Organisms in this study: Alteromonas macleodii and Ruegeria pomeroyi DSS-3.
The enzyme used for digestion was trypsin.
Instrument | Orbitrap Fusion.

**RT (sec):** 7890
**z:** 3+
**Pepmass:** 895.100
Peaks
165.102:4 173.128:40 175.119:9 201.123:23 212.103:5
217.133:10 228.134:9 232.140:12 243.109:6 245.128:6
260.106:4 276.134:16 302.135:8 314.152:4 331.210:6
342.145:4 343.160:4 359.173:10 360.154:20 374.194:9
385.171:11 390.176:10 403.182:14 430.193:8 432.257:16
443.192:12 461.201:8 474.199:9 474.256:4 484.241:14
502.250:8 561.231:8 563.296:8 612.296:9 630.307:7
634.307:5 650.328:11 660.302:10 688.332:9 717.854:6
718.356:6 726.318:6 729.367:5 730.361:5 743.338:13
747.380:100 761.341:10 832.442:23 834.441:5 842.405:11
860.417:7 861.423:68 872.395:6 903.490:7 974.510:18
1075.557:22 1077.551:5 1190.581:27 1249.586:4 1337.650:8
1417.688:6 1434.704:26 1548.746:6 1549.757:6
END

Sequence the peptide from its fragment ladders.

For the precursor at m/z 895.100 in charge state 3+, the neutral mass is 2682.278 Da.

For the y series, read from the C-terminus and start from water plus a proton (19.018):
y1 175.119: +156.101 = R
y2 232.140: +57.021 = G
y3 331.210: +99.070 = V
y4 432.257: +101.047 = T
y5 563.296: +131.039 = M
y6 650.328: +87.032 = S
y7 747.380: +97.052 = P
y8 861.423: +114.043 = N
y9 974.510: +113.087 = L/I
y10 1075.557: +101.047 = T
y11 1190.581: +115.024 = D
y12 1337.650: +147.069 = F
y13 1434.704: +97.054 = P
y14 1548.746: +114.042 = N
From the last y ion to the whole peptide (MH+): 1134.54 = an open gap

b fragments, read from the N-terminus, starting with one proton (1.007):
b2 201.123: +200.116 = a gap consistent with L/I + S, or T + V
b4 403.182: +202.059 = a gap consistent with A + M, or D + S
b5 502.250: +99.068 = V
b6 630.307: +128.057 = Q
b7 761.341: +131.034 = M
b8 860.417: +99.076 = V
b(n) 1249.586: +389.169 = an open gap

From b 860.417, y 1548.746 and the neutral mass: 275.13 = a gap consistent with F + Q, or K + M(+15.99)

That gives <gap 200.116><gap 202.059>VQMV<gap 275.13>NPFDTLNPSMTVGR; these steps do not settle the rest. Each L may be isoleucine.

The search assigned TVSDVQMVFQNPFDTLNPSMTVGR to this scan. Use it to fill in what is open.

200.116 Da is TV, whose residues add up to 200.116.
202.059 Da is SD, whose residues add up to 202.059.
275.13 Da is FQ, whose residues add up to 275.127.
Peptide mass: 2682.278 Da (calculated).

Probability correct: 99%
Fragment ions: 175.119 is y1 | 232.140 is y2 | 331.210 is y3 | 432.257 is y4 | 563.296 is y5 | 650.328 is y6 | 747.380 is y7 | 374.194 is y7 2+ | 861.423 is y8 | 974.510 is y9 | 1075.557 is y10 | 1190.581 is y11 | 1337.650 is y12 | 1434.704 is y13 | 717.854 is y13 2+ | 1548.746 is y14 | 201.123 is b2 | 403.182 is b4 | 502.250 is b5 | 630.307 is b6 | 761.341 is b7 | 860.417 is b8 | 1249.586 is b11 | 729.367 is y7-H2O | 730.361 is y7-NH3 | 1417.688 is y13-NH3 | 385.171 is b4-H2O | 484.241 is b5-H2O | 612.296 is b6-H2O | 743.338 is b7-H2O | 842.405 is b8-H2O | 173.128 is a2 | 474.256 is a5 | 212.103 is internal NP | 217.133 is internal PF-CO | 228.134 is internal VQ | 243.109 is internal QN | 245.128 is internal PF | 260.106 is internal QM | 276.134 is internal FQ | 302.135 is internal VSD | 343.160 is internal DVQ | 359.173 is internal VQM | 360.154 is internal PFD | 390.176 is internal FQN | 430.193 is internal SDVQ | 461.201 is internal PFDT | 474.199 is internal DVQM | 688.332 is internal PFDTLN | 718.356 is y13 2+ isotope | 1549.757 is y14 isotope